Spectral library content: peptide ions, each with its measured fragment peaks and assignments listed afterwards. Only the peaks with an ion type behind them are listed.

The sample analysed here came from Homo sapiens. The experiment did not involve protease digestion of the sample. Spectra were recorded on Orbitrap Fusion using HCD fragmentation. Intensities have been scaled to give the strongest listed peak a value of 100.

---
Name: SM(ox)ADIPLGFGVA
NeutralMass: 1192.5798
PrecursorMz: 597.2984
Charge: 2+
peak_mz: [86.096, 120.081, 129.102, 157.097, 177.102, 183.149, 189.124, 205.097, 211.144, 235.075, 246.145, 262.119, 268.165, 306.112, 403.129, 421.139, 450.236, 472.254, 506.228, 516.212, 534.223, 571.324, 660.371, 744.360, 783.373, 801.380, 948.445, 1005.469]
h: [19, 38, 33, 11, 7, 12, 8, 7, 6, 20, 6, 7, 7, 7, 7, 31, 5, 8, 15, 11, 74, 8, 100, 7, 5, 21, 15, 42]
ann: ["Imm-L/I", "Imm-F", "internal-GV-CO", "internal-GV", "internal-GF-CO", "internal-IP-CO", "y(2)", "internal-GF", "internal-IP", "b(2)", "y(3)", "internal-GFG", "internal-PLG", "b(3)", "b(4)-H2O", "b(4)", "y(5)", "internal-PLGFG", "a(5)", "b(5)-H2O", "b(5)", "internal-PLGFGV", "y(7)", "b(7)", "b(8)-H2O", "b(8)", "b(9)", "b(10)"]
How sure: 0.99

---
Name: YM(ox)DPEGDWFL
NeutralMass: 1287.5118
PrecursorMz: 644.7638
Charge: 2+
peak_mz: [120.080, 132.101, 136.075, 159.091, 199.107, 227.102, 279.170, 284.124, 311.106, 399.151, 426.132, 465.249, 652.229, 709.249, 760.282, 806.265, 824.276, 946.360, 992.346, 1010.356, 1157.424]
h: [100, 15, 16, 34, 5, 6, 28, 4, 4, 16, 10, 7, 7, 5, 4, 5, 30, 6, 6, 79, 20]
ann: ["Imm-F", "y(1)", "Imm-Y", "Imm-W", "internal-PE-CO", "internal-PE", "y(2)", "internal-PEG", "b(2)", "internal-DPEG", "b(3)", "y(3)", "b(5)", "b(6)", "b(7)-CH4SO", "b(7)-H2O", "b(7)", "b(8)-CH4SO", "b(8)-H2O", "b(8)", "b(9)"]
How sure: 0.99

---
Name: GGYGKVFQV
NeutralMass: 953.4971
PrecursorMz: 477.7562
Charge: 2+
peak_mz: [84.044, 84.081, 87.055, 101.071, 115.050, 118.086, 120.081, 136.076, 186.124, 219.149, 228.134, 229.118, 246.145, 247.144, 276.134, 278.113, 285.192, 376.186, 393.212, 410.704, 412.221, 419.216, 420.734, 432.259, 448.255, 463.229, 468.749, 469.243, 562.297, 660.369, 677.395, 709.364, 837.421]
h: [24, 23, 8, 13, 9, 29, 38, 100, 24, 5, 10, 12, 9, 4, 6, 8, 6, 7, 8, 5, 8, 25, 11, 5, 4, 6, 6, 11, 15, 13, 22, 26, 31]
ann: ["Imm-Q-NH3", "Imm-K-NH3", "a(2)", "Imm-Q", "b(2)", "y(1)", "Imm-F", "Imm-Y", "internal-GK", "internal-VF-CO", "y(2)-H2O", "y(2)-NH3", "y(2)", "internal-VF", "internal-FQ", "b(3)", "internal-GKV", "y(3)-NH3", "y(3)", "b(8)-NH3²⁺", "y(7)-NH3²⁺", "b(8)²⁺", "y(7)²⁺", "internal-GKVF", "internal-YGKV", "b(5)", "precursor-H2O²⁺", "precursor-NH3²⁺", "b(6)", "y(6)-NH3", "y(6)", "b(7)", "b(8)"]
How sure: 0.99

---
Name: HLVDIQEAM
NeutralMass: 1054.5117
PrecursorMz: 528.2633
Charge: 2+
peak_mz: [84.045, 86.097, 101.072, 102.056, 104.054, 110.072, 150.060, 185.167, 213.162, 221.098, 223.158, 229.121, 251.153, 332.211, 350.222, 353.701, 418.224, 453.743, 465.251, 550.341, 578.336, 706.396, 835.440, 906.478]
h: [19, 100, 8, 14, 8, 24, 30, 6, 4, 15, 13, 7, 17, 4, 4, 4, 27, 21, 20, 5, 17, 19, 29, 18]
ann: ["Imm-E-H2O", "Imm-L/I", "Imm-Q", "Imm-E", "Imm-M", "Imm-H", "y(1)", "internal-LV-CO", "internal-LV", "y(2)", "a(2)", "internal-DI", "b(2)", "b(3)-H2O", "b(3)", "b(6)²⁺", "b(7)²⁺", "b(8)²⁺", "b(4)", "a(5)", "b(5)", "b(6)", "b(7)", "b(8)"]
How sure: 0.99

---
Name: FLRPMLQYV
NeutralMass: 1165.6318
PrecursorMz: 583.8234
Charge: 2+
peak_mz: [84.044, 86.096, 101.071, 118.086, 120.080, 136.075, 233.164, 281.149, 417.261, 443.751, 525.283, 645.354, 730.441, 750.382, 758.438, 858.502, 886.496, 1049.559]
h: [15, 45, 10, 8, 41, 100, 8, 40, 14, 8, 26, 17, 17, 9, 17, 20, 72, 12]
ann: ["Imm-Q-NH3", "Imm-L/I", "Imm-Q", "y(1)", "Imm-F", "Imm-Y", "a(2)", "y(2)", "b(3)", "b(7)²⁺", "b(8)²⁺", "b(5)", "a(6)", "y(6)", "b(6)", "a(7)", "b(7)", "b(8)"]
How sure: 0.98

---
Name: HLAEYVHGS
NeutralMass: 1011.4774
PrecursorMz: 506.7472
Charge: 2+
peak_mz: [84.044, 86.096, 110.071, 136.076, 223.156, 251.150, 300.131, 304.177, 364.152, 425.714, 451.230, 454.226, 497.740, 586.300, 614.294, 685.366, 713.362, 762.342, 875.425]
h: [21, 5, 100, 5, 23, 22, 16, 5, 3, 7, 5, 3, 3, 3, 7, 4, 15, 12, 4]
ann: ["Imm-E-H2O", "Imm-L/I", "Imm-H", "Imm-Y", "a(2)", "b(2)", "y(3)", "b(3)-H2O", "internal-AEY", "b(7)²⁺", "b(4)", "b(8)²⁺", "precursor-H2O²⁺", "a(5)", "b(5)", "a(6)", "b(6)", "y(7)", "y(8)"]
How sure: 0.99